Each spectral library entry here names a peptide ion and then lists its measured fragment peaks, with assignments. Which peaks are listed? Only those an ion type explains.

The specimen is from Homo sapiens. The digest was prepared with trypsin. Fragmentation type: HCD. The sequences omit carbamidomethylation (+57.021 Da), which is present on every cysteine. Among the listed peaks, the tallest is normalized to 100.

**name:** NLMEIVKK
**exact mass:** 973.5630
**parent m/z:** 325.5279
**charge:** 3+
peak                  m/z                   relative abundance    ion
---------------------------------------------------------------------------------------
1                     102.055               5                     immonium E
2                     104.053               54                    immonium M
3                     129.102               100                   y1-H2O
4                     129.594               3                     y2-NH3²⁺
5                     130.086               21                    y1-NH3
6                     138.107               6                     y2²⁺
7                     147.113               32                    y1
8                     187.641               7                     y3²⁺
9                     200.139               43                    a2
10                    211.107               5                     b2-NH3
11                    228.135               5                     b2
12                    244.184               8                     y4²⁺
13                    257.196               12                    y2-H2O
14                    258.181               7                     y2-NH3
15                    275.207               47                    y2
16                    299.699               70                    y5-H2O²⁺
17                    308.704               16                    y5²⁺
18                    374.174               9                     int LME
19                    374.224               55                    y6²⁺
20                    374.275               30                    y3
21                    430.763               3                     y7²⁺
22                    470.297               3                     int EIVK
23                    471.190               5                     b4-NH3
24                    487.360               39                    y4
25                    598.394               8                     y5-H2O
26                    616.401               54                    y5
27                    747.444               9                     y6
Reliability: confident, 99%

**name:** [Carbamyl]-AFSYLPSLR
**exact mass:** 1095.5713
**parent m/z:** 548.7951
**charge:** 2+
peak                  m/z                   relative abundance    ion
---------------------------------------------------------------------------------------
1                     115.051               10                    b1
2                     120.081               100                   immonium F
3                     136.076               12                    immonium Y
4                     175.119               7                     y1
5                     207.113               4                     int FS-CO
6                     217.097               2                     int FS-H2O
7                     223.108               2                     int SY-CO
8                     235.108               4                     int FS
9                     236.648               2                     y4²⁺
10                    251.103               2                     int SY
11                    262.119               20                    b2
12                    293.190               2                     y5²⁺
13                    331.140               43                    b3-H2O
14                    349.151               9                     b3
15                    375.236               1                     y3
16                    380.161               6                     int FSY-H2O
17                    398.171               2                     int FSY
18                    455.262               5                     y4-NH3
19                    472.288               90                    y4
20                    482.766               2                     y8-H2O²⁺
21                    494.203               15                    b4-H2O
22                    585.372               57                    y5
23                    748.436               54                    y6
24                    817.456               4                     y7-H2O
25                    835.468               75                    y7
26                    982.538               15                    y8
Reliability: confident, 99%

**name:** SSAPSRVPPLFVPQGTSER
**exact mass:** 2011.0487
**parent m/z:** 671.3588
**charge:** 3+
peak                  m/z                   relative abundance    ion
---------------------------------------------------------------------------------------
1                     101.072               3                     immonium Q
2                     120.081               28                    immonium F
3                     157.061               2                     b2-H2O
4                     175.119               3                     y1
5                     226.119               5                     int PQ
6                     228.098               3                     b3-H2O
7                     379.178               2                     y7-NH3²⁺
8                     387.691               57                    y7²⁺
9                     391.711               3                     b8²⁺
10                    437.225               4                     y8²⁺
11                    440.237               5                     b9²⁺
12                    455.266               2                     int PPLF
13                    496.780               6                     b10²⁺
14                    549.265               15                    y5
15                    554.335               1                     int PPLFV
16                    561.310               4                     b11-H2O²⁺
17                    570.314               21                    b11²⁺
18                    619.849               7                     b12²⁺
19                    657.372               1                     a7
20                    660.298               3                     y6-NH3
21                    664.354               2                     y12²⁺
22                    677.322               7                     y6
23                    685.363               6                     b7
24                    756.363               3                     y7-H2O
25                    774.375               100                   y7
26                    873.443               7                     y8
27                    883.982               5                     y16²⁺
28                    884.485               10                    y16²⁺ M+1
29                    964.553               1                     a10
30                    992.554               17                    b10
31                    1020.510              5                     y9
32                    1111.625              1                     a11
33                    1139.621              22                    b11
34                    1210.695              8                     a12
35                    1238.690              20                    b12
Reliability: confident, 99%

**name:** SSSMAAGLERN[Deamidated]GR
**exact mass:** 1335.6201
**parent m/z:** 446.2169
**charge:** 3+
peak                  m/z                   relative abundance    ion
---------------------------------------------------------------------------------------
1                     112.088               2                     immonium R-NH3
2                     115.088               4                     int AA-CO
3                     129.067               24                    int AG
4                     143.083               24                    int AA
5                     147.077               32                    a2
6                     157.062               11                    b2-H2O
7                     158.094               5                     y1-NH3
8                     175.073               18                    b2
9                     175.089               2                     int MA-CO
10                    175.120               15                    y1
11                    191.086               12                    int SM-CO
12                    201.071               4                     int SM-H2O
13                    203.087               2                     int MA
14                    215.115               6                     y2-NH3
15                    219.082               12                    int SM
16                    232.142               84                    y2
17                    244.094               15                    b3-H2O
18                    252.139               14                    y4²⁺
19                    262.105               2                     b3
20                    272.109               8                     int SMA-H2O
21                    290.118               7                     int SMA
22                    329.159               10                    y3-H2O
23                    330.142               2                     y3-NH3
24                    347.171               19                    y3
25                    373.203               2                     y6²⁺
26                    401.715               25                    y7²⁺
27                    437.234               55                    y8²⁺
28                    463.750               4                     y9-H2O²⁺
29                    472.753               100                   y9²⁺
30                    486.249               4                     y4-NH3
31                    538.273               36                    y10²⁺
32                    572.785               2                     y11-H2O²⁺
33                    573.280               2                     y11-NH3²⁺
34                    581.789               73                    y11²⁺
35                    615.291               8                     y5-NH3
36                    625.310               10                    y12²⁺
37                    785.393               8                     y7-NH3
38                    856.432               6                     y8-NH3
39                    927.469               4                     y9-NH3
Reliability: confident, 99%